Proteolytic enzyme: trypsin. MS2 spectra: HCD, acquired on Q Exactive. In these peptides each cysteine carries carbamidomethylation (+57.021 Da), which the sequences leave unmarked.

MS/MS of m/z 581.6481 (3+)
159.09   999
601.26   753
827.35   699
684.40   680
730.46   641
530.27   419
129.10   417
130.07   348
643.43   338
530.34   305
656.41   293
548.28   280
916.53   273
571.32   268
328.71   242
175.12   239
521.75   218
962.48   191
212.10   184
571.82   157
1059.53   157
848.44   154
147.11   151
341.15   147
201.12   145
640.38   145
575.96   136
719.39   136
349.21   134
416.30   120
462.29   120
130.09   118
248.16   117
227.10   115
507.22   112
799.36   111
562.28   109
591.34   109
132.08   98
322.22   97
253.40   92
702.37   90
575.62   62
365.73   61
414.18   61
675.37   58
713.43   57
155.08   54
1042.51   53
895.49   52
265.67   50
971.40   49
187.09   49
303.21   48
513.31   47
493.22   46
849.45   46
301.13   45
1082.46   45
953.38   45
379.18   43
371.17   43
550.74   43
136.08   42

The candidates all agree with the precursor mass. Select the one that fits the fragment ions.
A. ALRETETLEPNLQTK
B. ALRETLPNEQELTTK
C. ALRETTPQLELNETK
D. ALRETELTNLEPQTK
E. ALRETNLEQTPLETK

It's B: ALRETLPNEQELTTK. Looking at matched b and y ions, we get 3 for A, 13 for B, 3 for C, 3 for D and 3 for E.

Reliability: very strong
Assignments:
- 147.11: y(1)
- 248.16: y(2)
- 349.21: y(3)
- 462.29: y(4)
- 591.34: y(5)
- 719.39: y(6)
- 848.44: y(7)
- 962.48: y(8)
- 1059.53: y(9)
- 530.27: y(9)^2
- 571.32: b(5)
- 684.40: b(6)
- 895.49: b(8)
- 129.10: y(1)-18
- 130.09: y(1)-17
- 702.37: y(6)-17
- 1042.51: y(9)-17
- 521.75: y(9)-17^2
- 656.41: a(6)
- 341.15: internal PNE